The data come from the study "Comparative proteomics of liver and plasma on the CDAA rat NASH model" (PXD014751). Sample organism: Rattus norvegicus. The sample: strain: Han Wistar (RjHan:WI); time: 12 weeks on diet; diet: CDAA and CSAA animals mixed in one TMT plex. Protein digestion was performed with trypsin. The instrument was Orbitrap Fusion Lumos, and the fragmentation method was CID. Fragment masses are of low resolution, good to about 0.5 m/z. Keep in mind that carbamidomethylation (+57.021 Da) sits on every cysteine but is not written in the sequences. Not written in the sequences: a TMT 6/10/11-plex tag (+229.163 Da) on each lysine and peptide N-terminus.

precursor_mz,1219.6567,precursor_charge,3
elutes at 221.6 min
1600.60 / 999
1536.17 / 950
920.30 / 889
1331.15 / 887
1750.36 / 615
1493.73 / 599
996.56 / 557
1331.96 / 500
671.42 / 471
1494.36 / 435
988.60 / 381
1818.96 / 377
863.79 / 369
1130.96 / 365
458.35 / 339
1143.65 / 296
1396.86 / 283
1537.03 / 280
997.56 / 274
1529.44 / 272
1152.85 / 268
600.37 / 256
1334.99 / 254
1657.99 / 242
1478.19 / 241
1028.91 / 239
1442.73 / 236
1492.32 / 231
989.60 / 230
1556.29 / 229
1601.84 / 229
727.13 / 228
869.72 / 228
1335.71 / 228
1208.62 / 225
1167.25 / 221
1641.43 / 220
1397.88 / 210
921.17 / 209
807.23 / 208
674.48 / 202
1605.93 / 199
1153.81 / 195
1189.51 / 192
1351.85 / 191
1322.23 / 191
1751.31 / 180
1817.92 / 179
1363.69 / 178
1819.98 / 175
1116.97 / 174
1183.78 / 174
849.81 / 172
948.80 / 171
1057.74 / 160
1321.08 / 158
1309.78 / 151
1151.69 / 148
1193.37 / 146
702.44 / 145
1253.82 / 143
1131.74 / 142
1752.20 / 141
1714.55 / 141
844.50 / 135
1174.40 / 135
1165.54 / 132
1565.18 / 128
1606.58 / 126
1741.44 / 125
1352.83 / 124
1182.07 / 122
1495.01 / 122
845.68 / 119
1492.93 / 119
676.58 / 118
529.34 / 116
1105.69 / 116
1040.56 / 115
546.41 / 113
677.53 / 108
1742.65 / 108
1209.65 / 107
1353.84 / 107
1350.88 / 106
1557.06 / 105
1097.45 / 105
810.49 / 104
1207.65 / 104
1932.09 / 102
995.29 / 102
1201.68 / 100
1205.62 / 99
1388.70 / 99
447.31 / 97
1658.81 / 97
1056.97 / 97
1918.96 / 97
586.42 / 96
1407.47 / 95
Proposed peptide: no reliable match